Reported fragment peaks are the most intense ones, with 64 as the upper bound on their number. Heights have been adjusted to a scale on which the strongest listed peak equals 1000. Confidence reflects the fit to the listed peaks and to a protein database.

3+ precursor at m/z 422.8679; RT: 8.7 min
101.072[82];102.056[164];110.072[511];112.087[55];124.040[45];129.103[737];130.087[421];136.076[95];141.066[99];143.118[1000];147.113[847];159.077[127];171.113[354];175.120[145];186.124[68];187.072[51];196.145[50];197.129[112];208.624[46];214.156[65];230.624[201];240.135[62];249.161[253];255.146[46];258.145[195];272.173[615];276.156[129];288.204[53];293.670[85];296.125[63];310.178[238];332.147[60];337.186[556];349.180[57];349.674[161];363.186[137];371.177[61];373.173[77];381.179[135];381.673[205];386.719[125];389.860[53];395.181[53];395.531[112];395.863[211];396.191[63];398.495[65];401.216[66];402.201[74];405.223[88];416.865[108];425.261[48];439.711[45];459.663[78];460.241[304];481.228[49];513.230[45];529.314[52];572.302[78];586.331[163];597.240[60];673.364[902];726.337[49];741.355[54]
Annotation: y1 +K at 147.113, y2 +E at 276.156, y3 +S at 363.186, y4 +P at 460.241, y4(2+) at 230.624, y7 +SGH at 741.355, y7(2+) at 371.177, y8(2+) +H at 439.711, y9(2+) +M[Oxidation] at 513.230, y1-18 at 129.103, y1-17 at 130.087, y2-18 at 258.145, y9-64(2+) at 481.228, b7-18(2+) at 395.181, a1 at 101.072, a2 at 214.156, prec-18(3+) at 416.865, imm. E at 102.056, imm. H at 110.072
Peptide candidates:
  QLM[Oxidation]HSGHPSEK (confidence 0.99)
Modified residues: oxidation on M3; Formula: C52H83N17O18S; Theoretical neutral mass: 1265.5823 Da; Precursor error: -0.3 ppm; Bonds covered: 7 of 10; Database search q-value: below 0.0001; Residues whose order the peaks leave open: Q1-L2, S5-H7

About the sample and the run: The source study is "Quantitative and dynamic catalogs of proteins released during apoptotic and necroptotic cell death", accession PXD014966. The specimen is from Homo sapiens. Conditions of this sample: treatment: vehicle (DMSO); time: 7 h; method: label-free. Protease for the digest: trypsin. Spectra were acquired by HCD fragmentation.